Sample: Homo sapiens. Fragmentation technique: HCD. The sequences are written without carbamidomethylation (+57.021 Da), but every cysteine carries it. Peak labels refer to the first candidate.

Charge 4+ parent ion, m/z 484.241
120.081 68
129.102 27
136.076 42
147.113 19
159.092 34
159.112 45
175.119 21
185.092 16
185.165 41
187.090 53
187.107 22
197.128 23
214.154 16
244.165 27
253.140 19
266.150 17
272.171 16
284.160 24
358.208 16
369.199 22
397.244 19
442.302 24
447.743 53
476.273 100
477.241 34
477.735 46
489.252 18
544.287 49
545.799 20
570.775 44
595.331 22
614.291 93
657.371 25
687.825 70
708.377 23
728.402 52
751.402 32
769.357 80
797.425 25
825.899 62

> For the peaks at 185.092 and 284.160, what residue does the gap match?
That is a gap of 99.068, so it matches valine (V) (residue mass 99.068).

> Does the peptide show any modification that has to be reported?
None.

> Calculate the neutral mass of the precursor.
Taking the proton mass 1.00728 off the m/z and then multiplying by 4 gives 1932.935 Da.

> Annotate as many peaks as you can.
- 175.119: y1+
- 369.199: y3+
- 477.735: y7++
- 570.775: y8++
- 614.291: y9++
- 687.825: y10++
- 769.357: y11++
- 825.899: y12++
- 185.092: b2+
- 284.160: b3+
- 397.244: b4+
- 266.150: b3-H2O+
- 159.112: int. SV-CO
- 187.107: int. SV
- 120.081: F immonium
- 136.076: Y immonium
- 159.092: W immonium

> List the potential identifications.
PSVLYFSWHRYEHGR (prob. 99%)